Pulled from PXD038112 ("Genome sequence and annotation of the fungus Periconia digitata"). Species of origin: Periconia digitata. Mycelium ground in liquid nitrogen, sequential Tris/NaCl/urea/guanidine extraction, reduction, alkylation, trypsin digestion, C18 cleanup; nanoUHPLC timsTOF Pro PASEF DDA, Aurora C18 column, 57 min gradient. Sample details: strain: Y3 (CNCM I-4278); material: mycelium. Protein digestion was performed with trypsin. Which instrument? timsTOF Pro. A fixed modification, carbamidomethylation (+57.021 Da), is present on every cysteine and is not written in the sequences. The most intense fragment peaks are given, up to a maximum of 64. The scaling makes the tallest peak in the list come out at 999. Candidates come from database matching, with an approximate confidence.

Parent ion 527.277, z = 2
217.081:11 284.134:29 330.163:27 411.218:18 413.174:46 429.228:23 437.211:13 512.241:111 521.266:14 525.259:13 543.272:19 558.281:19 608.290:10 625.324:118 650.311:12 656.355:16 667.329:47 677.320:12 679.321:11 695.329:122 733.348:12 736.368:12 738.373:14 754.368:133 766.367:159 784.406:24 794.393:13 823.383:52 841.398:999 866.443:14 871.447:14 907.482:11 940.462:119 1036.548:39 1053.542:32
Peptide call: LVSEIVEHAG
Confidence: almost certain
Chemical formula: C46H76N12O16 | Intensity explained: 75% | Bonds covered: 8 of 9 | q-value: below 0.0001 | Protein match: Adenylyl cyclase-associated protein (PDIGIT_LOCUS4332, A0A9W4UAR5) | Organism: Periconia digitata | Precursor neutral mass: 1052.539 Da | Residues whose order the peaks leave open: A9-G10
Interpreted peaks: 217.081 [SE internal], 284.134 [y3], 330.163 [SEI internal], 411.218 [b4-18], 413.174 [y4], 429.228 [b4], 437.211 [VEHA internal], 512.241 [y5], 625.324 [y6], 754.368 [y7], 823.383 [y8-18], 841.398 [y8], 907.482 [b8], 940.462 [y9], 1053.542 [parent]